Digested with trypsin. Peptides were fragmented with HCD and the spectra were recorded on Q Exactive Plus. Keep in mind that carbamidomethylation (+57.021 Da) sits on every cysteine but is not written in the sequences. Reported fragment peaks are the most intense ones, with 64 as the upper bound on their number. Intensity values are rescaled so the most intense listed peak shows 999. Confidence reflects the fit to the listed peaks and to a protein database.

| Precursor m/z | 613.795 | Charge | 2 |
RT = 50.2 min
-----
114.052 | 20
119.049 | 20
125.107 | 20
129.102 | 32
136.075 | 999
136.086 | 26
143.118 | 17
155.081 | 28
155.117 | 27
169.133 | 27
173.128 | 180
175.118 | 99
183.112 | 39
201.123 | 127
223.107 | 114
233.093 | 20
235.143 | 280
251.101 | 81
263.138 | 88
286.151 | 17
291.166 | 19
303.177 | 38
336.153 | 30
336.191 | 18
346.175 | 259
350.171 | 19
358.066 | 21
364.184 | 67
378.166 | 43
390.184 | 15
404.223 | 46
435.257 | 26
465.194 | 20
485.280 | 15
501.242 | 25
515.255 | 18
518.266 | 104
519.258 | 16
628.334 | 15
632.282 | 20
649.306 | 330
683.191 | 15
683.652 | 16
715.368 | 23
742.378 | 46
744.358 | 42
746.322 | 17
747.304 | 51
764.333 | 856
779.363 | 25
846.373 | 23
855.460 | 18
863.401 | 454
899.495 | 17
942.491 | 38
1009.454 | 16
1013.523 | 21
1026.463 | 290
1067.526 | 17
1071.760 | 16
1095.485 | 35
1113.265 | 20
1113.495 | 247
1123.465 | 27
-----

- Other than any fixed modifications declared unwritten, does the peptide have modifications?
  No, none to report.

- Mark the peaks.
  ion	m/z
imm Y	136.075
y6	764.333
y7	863.401
y5	649.306
y8	1026.463
int. YV-CO	235.143
b3-H2O	346.175
y9	1113.495
a2	173.128
b2	201.123
int. SY-CO	223.107
y4	518.266
y1	175.118
int. YV	263.138
int. SY	251.101
b3	364.184
y6-NH3	747.304
y3	404.223
int. YVD	378.166
b2-H2O	183.112
y2	303.177
y9-H2O	1095.485
y4-NH3	501.242
y7-NH3	846.373
int. SY-H2O	233.093
y5-NH3	632.282
int. SYVD	465.194
int. SYV	350.171
a3	336.191
y2-NH3	286.151
y6-H2O	746.322

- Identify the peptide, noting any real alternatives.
  LSYVDMNTQR
Estimated probability: 99%

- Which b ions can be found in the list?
  b2 and b3.

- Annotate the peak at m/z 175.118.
  Assignment for m/z 175.118: y1, i.e. the last residue (R), charge 1+.